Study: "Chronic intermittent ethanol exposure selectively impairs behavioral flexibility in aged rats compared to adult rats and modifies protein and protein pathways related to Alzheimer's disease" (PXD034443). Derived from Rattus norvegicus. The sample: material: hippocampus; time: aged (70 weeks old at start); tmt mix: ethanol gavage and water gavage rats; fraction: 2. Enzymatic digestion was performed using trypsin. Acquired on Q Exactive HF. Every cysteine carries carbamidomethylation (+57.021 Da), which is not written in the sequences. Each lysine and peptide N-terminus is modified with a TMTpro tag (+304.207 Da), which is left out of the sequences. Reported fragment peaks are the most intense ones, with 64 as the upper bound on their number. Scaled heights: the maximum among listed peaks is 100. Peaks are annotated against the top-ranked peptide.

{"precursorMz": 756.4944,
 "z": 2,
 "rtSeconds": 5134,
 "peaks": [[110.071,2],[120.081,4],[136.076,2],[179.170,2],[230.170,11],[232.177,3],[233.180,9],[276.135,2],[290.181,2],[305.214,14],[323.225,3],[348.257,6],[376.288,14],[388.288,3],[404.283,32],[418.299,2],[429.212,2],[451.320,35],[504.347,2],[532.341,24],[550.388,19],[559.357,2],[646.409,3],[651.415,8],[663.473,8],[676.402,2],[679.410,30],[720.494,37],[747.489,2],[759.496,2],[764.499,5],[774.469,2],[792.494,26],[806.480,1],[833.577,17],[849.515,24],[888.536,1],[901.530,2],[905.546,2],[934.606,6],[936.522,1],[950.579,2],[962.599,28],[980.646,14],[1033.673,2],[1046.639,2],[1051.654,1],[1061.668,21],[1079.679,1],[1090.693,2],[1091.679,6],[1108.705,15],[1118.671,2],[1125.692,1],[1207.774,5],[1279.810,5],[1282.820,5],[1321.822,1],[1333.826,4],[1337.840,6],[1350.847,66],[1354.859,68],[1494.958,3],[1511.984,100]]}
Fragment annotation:
451.32 y1
550.39 y2
663.47 y3
720.49 y4
833.58 y5
980.65 y6
1108.71 y7
404.28 b1
532.34 b2
679.41 b3
792.49 b4
849.52 b5
962.60 b6
1061.67 b7
1091.68 y7-NH3
376.29 a1
504.35 a2
651.42 a3
764.50 a4
934.61 a6
1033.67 a7
747.49 precursor-H2O 2+
1511.98 precursor
276.14 int(QF)
120.08 Imm-F
305.21 cleaved tag
Proposed peptides:
1) VQFLGLVK: 99%
Formula: C60[13C]14H124N12[15N]4O16
Monoisotopic mass: 1510.9732 Da
Explained intensity: 67%
Backbone bonds with an ion: 7 of 7
Neutral mass: 1510.974 Da